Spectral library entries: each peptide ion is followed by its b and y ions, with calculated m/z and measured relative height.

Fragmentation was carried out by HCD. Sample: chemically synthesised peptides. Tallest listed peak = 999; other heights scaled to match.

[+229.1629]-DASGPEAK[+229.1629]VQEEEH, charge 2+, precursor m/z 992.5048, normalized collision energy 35
156.077 659 y1
285.119 170 y2
345.197 839 b1
414.162 130 y3
416.234 420 b2
503.266 400 b3
543.205 150 y4
560.288 290 b4
607.843 280 b8++
657.377 210 b9++
671.263 90 y5
721.406 260 b10++
770.332 100 y6
785.927 460 b11++
850.449 470 b12++
857.420 140 b7
914.970 999 b13++
1127.589 100 y7
1198.627 190 y8
1214.678 170 b8
1313.747 80 b9
1424.722 80 y10

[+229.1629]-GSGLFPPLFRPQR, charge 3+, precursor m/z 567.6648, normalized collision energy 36
175.119 310 y1
278.669 10 y4++
287.192 30 b1
352.204 30 y5++
374.224 30 b2
400.230 180 y3
431.245 230 b3
457.272 70 y7++
505.798 440 y8++
544.329 999 b4
556.331 20 y4
579.333 70 y9++
651.382 60 b10++
691.398 899 b5
699.908 10 b11++
703.400 30 y5
707.901 50 y12++
763.938 160 b12++
788.450 10 b6
816.484 20 y6
913.537 150 y7
998.587 20 b8
1010.589 140 y8
1157.658 20 y9

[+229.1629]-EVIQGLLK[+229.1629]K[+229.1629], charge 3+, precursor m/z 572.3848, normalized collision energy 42
359.213 999 b1
367.270 40 y2++
376.276 639 y1
423.812 130 y3++
458.281 779 b2
480.355 70 y4++
508.865 280 y5++
571.365 509 b3
629.437 340 y7++
670.439 160 b8++
678.971 290 y8++
699.424 270 b4
733.534 210 y2
756.445 310 b5
846.618 110 y3
869.529 250 b6
959.702 60 y4
982.613 140 b7
1016.723 190 y5
1144.782 90 y6
1257.866 30 y7

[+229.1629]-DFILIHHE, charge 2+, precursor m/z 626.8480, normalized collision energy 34
148.060 30 y1
285.119 999 y2
345.197 160 b1
422.178 160 y3
484.792 70 b6++
492.266 190 b2
535.262 10 y4
553.321 50 b7++
605.350 380 b3
718.434 629 b4
831.518 400 b5
968.577 90 b6

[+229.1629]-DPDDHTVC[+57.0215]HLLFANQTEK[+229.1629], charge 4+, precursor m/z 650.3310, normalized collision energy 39
303.687 10 y3++
345.197 669 b1
376.276 999 y1
405.185 210 b5++
436.194 140 b9+++
455.709 310 b6++
473.889 80 b10+++
505.243 170 b7++
505.318 539 y2
511.584 30 b11+++
557.277 250 b3
585.258 380 b8++
606.366 410 y3
653.788 410 b9++
672.304 330 b4
710.330 140 b10++
734.425 40 y4
766.872 60 b11++
809.363 30 b5
848.468 40 y5
910.410 30 b6
919.505 20 y6
1009.479 60 b7
1169.509 60 b8

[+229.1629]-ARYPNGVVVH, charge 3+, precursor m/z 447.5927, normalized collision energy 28
156.077 829 y1
229.158 20 b2++
255.145 70 y2
310.690 10 b3++
354.214 20 y3
444.748 70 b6++
494.282 350 b7++
510.303 20 y5
543.817 999 b8++
593.351 799 b9++
624.346 10 y6
721.399 10 y7
987.557 70 b7
1086.626 120 b8